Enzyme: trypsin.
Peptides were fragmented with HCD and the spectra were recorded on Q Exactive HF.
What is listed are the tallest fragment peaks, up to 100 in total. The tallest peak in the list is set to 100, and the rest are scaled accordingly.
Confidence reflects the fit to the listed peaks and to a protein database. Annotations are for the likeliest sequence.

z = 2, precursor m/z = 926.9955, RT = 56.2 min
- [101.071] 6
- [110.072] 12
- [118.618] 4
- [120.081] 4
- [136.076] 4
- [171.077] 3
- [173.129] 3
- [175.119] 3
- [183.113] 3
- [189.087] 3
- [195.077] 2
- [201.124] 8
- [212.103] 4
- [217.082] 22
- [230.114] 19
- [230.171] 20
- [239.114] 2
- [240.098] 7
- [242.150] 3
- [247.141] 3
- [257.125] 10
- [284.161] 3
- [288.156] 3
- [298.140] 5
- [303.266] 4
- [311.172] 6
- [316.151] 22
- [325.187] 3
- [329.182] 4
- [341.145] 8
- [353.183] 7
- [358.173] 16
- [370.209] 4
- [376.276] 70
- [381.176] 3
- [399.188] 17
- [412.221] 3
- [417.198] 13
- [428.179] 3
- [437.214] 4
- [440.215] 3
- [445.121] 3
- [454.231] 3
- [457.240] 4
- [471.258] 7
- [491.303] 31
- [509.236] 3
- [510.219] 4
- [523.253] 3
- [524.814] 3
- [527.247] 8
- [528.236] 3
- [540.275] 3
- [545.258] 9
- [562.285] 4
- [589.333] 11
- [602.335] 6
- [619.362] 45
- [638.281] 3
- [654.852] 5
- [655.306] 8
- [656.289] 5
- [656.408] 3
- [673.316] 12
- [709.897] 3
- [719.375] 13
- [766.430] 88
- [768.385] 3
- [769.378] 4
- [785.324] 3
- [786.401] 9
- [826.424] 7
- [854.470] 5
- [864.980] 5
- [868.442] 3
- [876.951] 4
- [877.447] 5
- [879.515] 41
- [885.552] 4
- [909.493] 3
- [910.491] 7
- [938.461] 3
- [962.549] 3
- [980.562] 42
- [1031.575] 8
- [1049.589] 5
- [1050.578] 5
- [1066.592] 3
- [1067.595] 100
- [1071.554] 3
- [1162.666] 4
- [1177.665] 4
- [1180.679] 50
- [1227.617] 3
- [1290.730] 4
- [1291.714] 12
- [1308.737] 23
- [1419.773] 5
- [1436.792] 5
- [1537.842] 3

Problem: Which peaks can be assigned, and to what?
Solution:
- 376.28: y_1
- 491.30: y_2
- 619.36: y_3
- 766.43: y_4
- 879.52: y_5
- 980.56: y_6
- 1067.60: y_7
- 1180.68: y_8
- 1308.74: y_9
- 1436.79: y_10
- 1537.84: y_11
- 217.08: b_2
- 316.15: b_3
- 417.20: b_4
- 545.26: b_5
- 673.32: b_6
- 786.40: b_7
- 602.34: y_3-NH3
- 962.55: y_6-H2O
- 1049.59: y_7-H2O
- 1050.58: y_7-NH3
- 1162.67: y_8-H2O
- 1290.73: y_9-H2O
- 1291.71: y_9-NH3
- 1419.77: y_10-NH3
- 709.90: y_10-H2O²⁺
- 298.14: b_3-H2O
- 399.19: b_4-H2O
- 527.25: b_5-H2O
- 528.24: b_5-NH3
- 655.31: b_6-H2O
- 656.29: b_6-NH3
- 768.39: b_7-H2O
- 769.38: b_7-NH3
- 189.09: a_2
- 288.16: a_3
- 173.13: int(VT-CO)
- 183.11: int(VT-H2O)
- 201.12: int(VT)
- 212.10: int(TQ-H2O)
- 230.11: int(TQ)
- 242.15: int(QL)
- 257.13: int(QQ)
- 311.17: int(VTQ-H2O)
- 329.18: int(VTQ)
- 358.17: int(TQQ)
- 370.21: int(QQL)
- 457.24: int(VTQQ)
- 471.26: int(TQQL)
- 101.07: Q immonium
- 120.08: F immonium
- 230.17: whole tag

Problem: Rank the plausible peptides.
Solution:
1. TDVTQQLSTLFQDK(+229.16), 0.99

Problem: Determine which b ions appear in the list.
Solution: b2, b3, b4, b5, b6 and b7.